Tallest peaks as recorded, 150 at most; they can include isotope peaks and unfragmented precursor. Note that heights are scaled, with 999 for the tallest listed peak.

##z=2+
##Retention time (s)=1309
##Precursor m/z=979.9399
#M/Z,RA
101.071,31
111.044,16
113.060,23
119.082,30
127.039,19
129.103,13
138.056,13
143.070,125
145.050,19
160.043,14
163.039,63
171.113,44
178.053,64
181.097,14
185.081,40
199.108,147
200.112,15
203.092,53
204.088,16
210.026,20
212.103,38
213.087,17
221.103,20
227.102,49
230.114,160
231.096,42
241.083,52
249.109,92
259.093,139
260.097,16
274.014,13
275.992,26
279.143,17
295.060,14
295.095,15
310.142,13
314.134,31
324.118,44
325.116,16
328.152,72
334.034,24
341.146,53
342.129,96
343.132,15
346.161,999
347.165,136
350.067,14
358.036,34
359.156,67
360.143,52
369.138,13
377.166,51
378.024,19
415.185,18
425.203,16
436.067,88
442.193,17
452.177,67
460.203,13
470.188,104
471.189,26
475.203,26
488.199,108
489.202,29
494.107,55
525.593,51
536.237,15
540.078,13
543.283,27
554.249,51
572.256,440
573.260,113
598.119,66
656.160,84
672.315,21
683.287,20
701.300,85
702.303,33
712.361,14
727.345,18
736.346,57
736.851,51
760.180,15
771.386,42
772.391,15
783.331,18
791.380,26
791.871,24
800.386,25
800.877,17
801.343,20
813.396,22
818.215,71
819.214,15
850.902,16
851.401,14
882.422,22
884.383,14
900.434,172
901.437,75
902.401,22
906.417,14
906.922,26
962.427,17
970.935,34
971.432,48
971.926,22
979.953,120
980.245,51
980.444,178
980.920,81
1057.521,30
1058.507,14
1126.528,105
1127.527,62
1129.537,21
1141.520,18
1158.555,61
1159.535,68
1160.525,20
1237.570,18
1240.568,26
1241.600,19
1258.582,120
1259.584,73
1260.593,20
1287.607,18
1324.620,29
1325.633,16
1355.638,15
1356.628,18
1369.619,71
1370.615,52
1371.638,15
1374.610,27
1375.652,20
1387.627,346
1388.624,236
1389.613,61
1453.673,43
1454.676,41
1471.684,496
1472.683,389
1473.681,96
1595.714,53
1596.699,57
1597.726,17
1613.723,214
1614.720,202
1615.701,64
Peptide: EETQPSETKEVEPEPTE (very strong)
Molecular formula: C81H127N19O37 | Theoretical neutral mass: 1957.8640 Da | Mass error: +0.6 ppm | Backbone bonds with an ion: 11 of 16 | Protein: Eukaryotic translation initiation factor 2 subunit 2 (EIF2S2, P20042) | Location: 34-50 | Protein's organism: Homo sapiens | Measured neutral mass: 1957.865 Da | Order not shown by the fragments: P5-S6, T8-V11
Fragment annotation: 249.11 y2, 346.16 y3, 475.20 y4, 572.26 y5, 701.30 y6, 1158.56 y10, 1287.61 y11, 1471.68 y13, 736.35 y13^2+, 850.90 y15^2+, 259.09 b2, 360.14 b3, 488.20 b4, 1258.58 b11, 1387.63 b12, 1613.72 b14, 906.42 b16^2+, 328.15 y3-18, 554.25 y5-18, 683.29 y6-18, 1356.63 y12-18, 1453.67 y13-18, 727.35 y13-18^2+, 241.08 b2-18, 342.13 b3-18, 470.19 b4-18, 1240.57 b11-18, 1369.62 b12-18, 1595.71 b14-18, 1596.70 b14-17, 231.10 a2, 460.20 a4, 970.94 precursor-18^2+, 971.43 precursor-17^2+, 171.11 PT-28 internal, 181.10 PT-18 internal, 199.11 PT internal, 212.10 TQ-18 internal, 227.10 EP internal, 230.11 TQ internal, 314.13 PSE internal, 341.15 ETQ-18 internal, 359.16 ETQ internal, 415.19 PSET internal, 425.20 PEPT internal, 442.19 QPSE internal, 543.28 PSETK internal, 101.07 immonium Q, 200.11 PT internal iso1, 260.10 b2 iso1, 343.13 b3-18 iso1, 347.17 y3 iso1, 471.19 b4-18 iso1, 489.20 b4 iso1, 573.26 y5 iso1, 702.30 y6 iso1, 736.85 y13^2+ iso1, 851.40 y15^2+ iso1, 906.92 b16^2+ iso1, 971.93 precursor-17^2+ iso1, 1259.58 b11 iso1, 1260.59 b11 iso2, 1370.62 b12-18 iso1, 1388.62 b12 iso1, 1454.68 y13-18 iso1, 1472.68 y13 iso1, 1473.68 y13 iso2, 1614.72 b14 iso1

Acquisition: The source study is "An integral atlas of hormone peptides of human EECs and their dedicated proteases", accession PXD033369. Derived from Homo sapiens. Lysates: urea lysis, methanol/chloroform peptide extraction; supernatants acidified. Reduction/alkylation, Oasis HLB SPE. Nano-LC C18 (Poroshell 50 cm), 95 min gradient, Orbitrap Exploris 480 DDA, stepped HCD. Recorded for this sample: genotype: CPE knockout. Keep in mind that nobody digested this sample with a protease before measuring it. The mass spectrometer was Orbitrap Exploris 480.